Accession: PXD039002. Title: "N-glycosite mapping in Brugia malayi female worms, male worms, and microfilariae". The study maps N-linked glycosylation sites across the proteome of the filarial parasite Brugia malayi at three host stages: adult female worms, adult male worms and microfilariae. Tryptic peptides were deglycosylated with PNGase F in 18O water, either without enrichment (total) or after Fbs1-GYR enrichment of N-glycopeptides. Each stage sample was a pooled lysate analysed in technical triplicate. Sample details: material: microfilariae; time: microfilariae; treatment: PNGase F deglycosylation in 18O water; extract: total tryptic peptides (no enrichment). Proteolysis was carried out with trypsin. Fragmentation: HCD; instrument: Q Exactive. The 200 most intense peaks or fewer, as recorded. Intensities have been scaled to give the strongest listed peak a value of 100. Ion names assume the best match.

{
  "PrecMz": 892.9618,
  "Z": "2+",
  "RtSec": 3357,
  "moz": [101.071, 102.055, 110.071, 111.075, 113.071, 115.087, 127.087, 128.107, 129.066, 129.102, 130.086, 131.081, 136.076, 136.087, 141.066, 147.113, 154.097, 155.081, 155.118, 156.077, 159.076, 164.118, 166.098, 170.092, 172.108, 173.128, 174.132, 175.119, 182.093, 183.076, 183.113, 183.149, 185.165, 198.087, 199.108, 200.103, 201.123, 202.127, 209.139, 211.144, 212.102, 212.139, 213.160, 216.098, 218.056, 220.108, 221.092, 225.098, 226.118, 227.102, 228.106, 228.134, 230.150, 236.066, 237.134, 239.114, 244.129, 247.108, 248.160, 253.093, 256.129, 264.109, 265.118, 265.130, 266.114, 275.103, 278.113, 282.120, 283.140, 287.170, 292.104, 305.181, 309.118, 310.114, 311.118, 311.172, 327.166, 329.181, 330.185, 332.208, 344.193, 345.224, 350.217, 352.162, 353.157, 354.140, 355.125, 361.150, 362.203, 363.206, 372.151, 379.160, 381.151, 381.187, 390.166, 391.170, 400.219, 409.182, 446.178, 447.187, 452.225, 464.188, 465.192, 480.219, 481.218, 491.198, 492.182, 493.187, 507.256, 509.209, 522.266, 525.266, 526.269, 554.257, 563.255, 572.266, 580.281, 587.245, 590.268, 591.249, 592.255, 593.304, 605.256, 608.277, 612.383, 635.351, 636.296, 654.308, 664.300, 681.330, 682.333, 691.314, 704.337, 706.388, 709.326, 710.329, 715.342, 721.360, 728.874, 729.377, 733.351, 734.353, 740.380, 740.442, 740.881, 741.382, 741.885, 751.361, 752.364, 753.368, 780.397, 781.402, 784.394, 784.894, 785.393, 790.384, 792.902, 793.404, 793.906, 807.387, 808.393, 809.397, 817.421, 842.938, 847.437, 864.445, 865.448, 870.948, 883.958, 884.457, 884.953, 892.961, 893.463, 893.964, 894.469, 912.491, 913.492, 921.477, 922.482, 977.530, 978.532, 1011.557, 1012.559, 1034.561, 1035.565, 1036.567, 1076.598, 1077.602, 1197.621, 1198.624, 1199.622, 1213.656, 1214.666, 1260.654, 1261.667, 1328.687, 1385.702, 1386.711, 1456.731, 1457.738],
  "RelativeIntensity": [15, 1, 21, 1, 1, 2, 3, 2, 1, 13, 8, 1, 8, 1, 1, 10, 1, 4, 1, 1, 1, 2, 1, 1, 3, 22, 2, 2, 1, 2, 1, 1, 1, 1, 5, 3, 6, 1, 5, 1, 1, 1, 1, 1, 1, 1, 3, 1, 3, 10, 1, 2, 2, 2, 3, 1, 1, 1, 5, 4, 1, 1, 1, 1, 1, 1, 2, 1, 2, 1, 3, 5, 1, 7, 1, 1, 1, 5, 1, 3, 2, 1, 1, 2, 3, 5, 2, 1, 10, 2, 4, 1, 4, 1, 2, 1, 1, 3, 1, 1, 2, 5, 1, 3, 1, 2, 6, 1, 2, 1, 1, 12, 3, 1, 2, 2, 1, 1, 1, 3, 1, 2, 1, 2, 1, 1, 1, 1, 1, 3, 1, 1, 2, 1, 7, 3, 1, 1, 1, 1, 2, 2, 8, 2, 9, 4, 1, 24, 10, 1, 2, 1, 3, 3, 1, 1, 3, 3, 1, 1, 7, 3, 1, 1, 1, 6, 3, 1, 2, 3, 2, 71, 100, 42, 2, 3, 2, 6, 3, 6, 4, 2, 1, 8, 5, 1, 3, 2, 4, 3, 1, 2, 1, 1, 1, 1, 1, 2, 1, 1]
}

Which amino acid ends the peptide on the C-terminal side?
That is lysine (K).

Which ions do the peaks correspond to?
y1 = 147.113, y2 = 248.160, y3 = 305.181, y4 = 362.203, y5 = 525.266, y6 = 654.308, y7 = 751.361, y8 = 864.445, y9 = 977.530, y10 = 1076.598, y11 = 1213.656, y12 = 1328.687, y13 = 1385.702, y14 = 1456.731, y14^2 = 728.874, y15^2 = 792.902, b2 = 201.123, b3 = 329.181, b4 = 400.219, b6 = 572.266, b7 = 709.326, b8 = 808.393, b9 = 921.477, b10 = 1034.561, b12 = 1260.654, b14^2 = 740.881, y1-H2O = 129.102, y1-NH3 = 130.086, y2-H2O = 230.150, y3-H2O = 287.170, y4-H2O = 344.193, y5-H2O = 507.256, y6-H2O = 636.296, y7-H2O = 733.351, y15-NH3^2 = 784.394, b2-H2O = 183.113, b3-H2O = 311.172, b6-H2O = 554.257, b7-H2O = 691.314, b8-H2O = 790.384, a2 = 173.128, a7 = 681.330, a8 = 780.397, parent-H2O^2 = 883.958, parent^2 = 892.961, int AG = 129.066, int GT-CO = 131.081, int GT-H2O = 141.066, int GT = 159.076, int QA-CO = 172.108, int LP-CO = 183.149, int VL-CO = 185.165, int GGT-H2O = 198.087, int PE-CO = 199.108, int QA = 200.103, int HV-CO = 209.139, int LP = 211.144, int VL = 213.160, int GGT = 216.098, int YG = 221.092, int DH-CO = 225.098, int PE = 227.102, int VQ = 228.134, int HV = 237.134, int DH = 253.093, int YGG = 278.113, int GDH = 310.114, int HVL = 350.217, int DHV = 352.162, int QAGD = 372.151, int YGGT = 379.160, int AGDH = 381.151, int PEY = 390.166, int GDHV = 409.182, int PEYG = 447.187, int PEYGGT = 605.256, immonium Q = 101.071, immonium E = 102.055, immonium H = 110.071, immonium Y = 136.076, immonium H iso1 = 111.075, a2 iso1 = 174.132, b2 iso1 = 202.127, int PE iso1 = 228.106, int GDH iso1 = 311.118, b3 iso1 = 330.185, y4 iso1 = 363.206, y5 iso1 = 526.269, a7 iso1 = 682.333, b7 iso1 = 710.329, y14^2 iso1 = 729.377, y7-H2O iso1 = 734.353, b14^2 iso1 = 741.382, b14^2 iso2 = 741.885, y7 iso1 = 752.364, y7 iso2 = 753.368, a8 iso1 = 781.402, y15-NH3^2 iso1 = 784.894, y15-NH3^2 iso2 = 785.393, y15^2 iso1 = 793.404, y15^2 iso2 = 793.906, b8 iso1 = 809.397, y8 iso1 = 865.448, parent-H2O^2 iso1 = 884.457, parent-H2O^2 iso2 = 884.953, parent^2 iso1 = 893.463, parent^2 iso2 = 893.964, parent^2 iso3 = 894.469, b9 iso1 = 922.482, y9 iso1 = 978.532, b10 iso1 = 1035.565, b10 iso2 = 1036.567, y10 iso1 = 1077.602, y11 iso1 = 1214.666, b12 iso1 = 1261.667, y13 iso1 = 1386.711, y14 iso1 = 1457.738

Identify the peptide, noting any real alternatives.
TVQAGDHVLLPEYGGTK 99%

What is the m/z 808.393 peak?
m/z 808.393 is identified as b8, representing the first 8 residues (TVQAGDHV), charge 1+.

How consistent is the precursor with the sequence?
Calculated m/z: 892.9625; error: -0.8 ppm.